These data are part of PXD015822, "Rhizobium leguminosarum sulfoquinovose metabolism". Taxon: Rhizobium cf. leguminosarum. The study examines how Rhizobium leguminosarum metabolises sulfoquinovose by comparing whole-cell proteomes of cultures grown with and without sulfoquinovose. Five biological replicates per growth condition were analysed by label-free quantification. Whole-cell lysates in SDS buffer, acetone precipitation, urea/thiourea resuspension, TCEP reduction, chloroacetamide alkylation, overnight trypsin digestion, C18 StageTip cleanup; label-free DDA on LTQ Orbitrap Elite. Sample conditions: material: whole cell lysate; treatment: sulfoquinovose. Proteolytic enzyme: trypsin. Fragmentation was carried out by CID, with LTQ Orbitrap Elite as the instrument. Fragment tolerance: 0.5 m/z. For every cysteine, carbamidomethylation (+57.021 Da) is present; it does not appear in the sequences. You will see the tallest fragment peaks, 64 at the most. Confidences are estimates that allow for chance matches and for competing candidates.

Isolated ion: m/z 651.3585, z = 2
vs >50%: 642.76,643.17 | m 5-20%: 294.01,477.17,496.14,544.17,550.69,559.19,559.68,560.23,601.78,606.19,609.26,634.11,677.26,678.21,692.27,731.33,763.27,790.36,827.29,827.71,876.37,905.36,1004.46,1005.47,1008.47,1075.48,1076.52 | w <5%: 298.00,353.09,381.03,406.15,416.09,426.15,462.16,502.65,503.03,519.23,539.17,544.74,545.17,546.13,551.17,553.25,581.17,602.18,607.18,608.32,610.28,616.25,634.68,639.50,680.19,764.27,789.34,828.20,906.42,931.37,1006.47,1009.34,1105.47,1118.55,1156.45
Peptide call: LAQLIADDPAFK
Chance of being right: 65%
Also possible: LALQIADDPAFK [5%]
The order of two neighbouring residues is in doubt.
Neutral mass: 1300.702 Da
Peak annotations for the leading candidate: 294.01 is y2; 426.15 is b4; 462.16 is y4; 559.68 is y10++; 642.76 is prec-H2O++; 643.17 is prec-NH3++; 692.27 is y6; 763.27 is y7; 764.27 is y7 iso1; 876.37 is y8; 1008.47 is b10; 1009.34 is b10 iso1